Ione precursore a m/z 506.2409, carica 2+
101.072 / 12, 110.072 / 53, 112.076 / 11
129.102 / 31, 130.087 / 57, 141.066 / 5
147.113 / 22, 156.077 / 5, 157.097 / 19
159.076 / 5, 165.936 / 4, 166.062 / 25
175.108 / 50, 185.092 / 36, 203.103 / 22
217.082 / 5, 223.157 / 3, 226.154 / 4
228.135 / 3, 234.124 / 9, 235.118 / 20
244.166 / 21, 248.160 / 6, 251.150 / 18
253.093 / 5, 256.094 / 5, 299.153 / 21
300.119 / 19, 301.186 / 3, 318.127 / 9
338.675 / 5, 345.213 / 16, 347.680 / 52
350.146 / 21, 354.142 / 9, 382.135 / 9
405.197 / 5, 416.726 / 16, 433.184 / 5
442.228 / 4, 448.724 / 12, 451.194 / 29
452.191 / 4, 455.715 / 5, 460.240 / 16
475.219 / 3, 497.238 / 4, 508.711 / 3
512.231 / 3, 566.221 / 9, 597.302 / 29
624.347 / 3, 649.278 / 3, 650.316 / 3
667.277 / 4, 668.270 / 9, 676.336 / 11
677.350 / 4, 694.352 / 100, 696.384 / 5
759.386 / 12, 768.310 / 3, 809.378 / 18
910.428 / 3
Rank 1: TTDPHDTPK
Confidence in the match: 99%
Modified residues: none; Formula: C42H66N12O17; Precursor mass error: +0.4 ppm; Explained intensity: 75%; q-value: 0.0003; Stretches of unproven order: none
Identified fragments:
101.072 / 12 [?], 110.072 / 53 [imm(H)], 112.076 / 11 [?]
129.102 / 31 [y1-18], 130.087 / 57 [y1-17], 141.066 / 5 [?]
147.113 / 22 [y1], 156.077 / 5 [?], 157.097 / 19 [?]
159.076 / 5 [?], 165.936 / 4 [?], 166.062 / 25 [?]
175.108 / 50 [a2], 185.092 / 36 [b2-18], 203.103 / 22 [b2]
217.082 / 5 [internal-TD], 223.157 / 3 [?], 226.154 / 4 [y2-18]
228.135 / 3 [?], 234.124 / 9 [?], 235.118 / 20 [internal-PH]
244.166 / 21 [y2], 248.160 / 6 [?], 251.150 / 18 [?]
253.093 / 5 [internal-HD], 256.094 / 5 [?], 299.153 / 21 [y5^2]
300.119 / 19 [b3-18], 301.186 / 3 [?], 318.127 / 9 [b3]
338.675 / 5 [y6-18^2], 345.213 / 16 [y3], 347.680 / 52 [y6^2]
350.146 / 21 [internal-DPH], 354.142 / 9 [internal-HDT], 382.135 / 9 [?]
405.197 / 5 [y7^2], 416.726 / 16 [?], 433.184 / 5 [b8^2]
442.228 / 4 [y4-18], 448.724 / 12 [?], 451.194 / 29 [internal-TDPH]
452.191 / 4 [?], 455.715 / 5 [y8^2], 460.240 / 16 [y4]
475.219 / 3 [?], 497.238 / 4 [parent-18^2], 508.711 / 3 [?]
512.231 / 3 [?], 566.221 / 9 [?], 597.302 / 29 [y5]
624.347 / 3 [?], 649.278 / 3 [?], 650.316 / 3 [?]
667.277 / 4 [?], 668.270 / 9 [?], 676.336 / 11 [y6-18]
677.350 / 4 [?], 694.352 / 100 [y6], 696.384 / 5 [?]
759.386 / 12 [?], 768.310 / 3 [b7], 809.378 / 18 [y7]
910.428 / 3 [y8]

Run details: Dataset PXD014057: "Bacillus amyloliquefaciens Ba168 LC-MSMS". The sample analysed here came from Bacillus amyloliquefaciens. Sample details: strain: Ba168 (CGMCC 6462); material: culture supernatant proteins; medium: inorganic nitrogen medium (glucose, ammonium sulfate); time: 72 h; extract: ammonium sulfate precipitate, tryptic digest. Protease for the digest: trypsin. Tandem mass spectra were obtained on Q Exactive.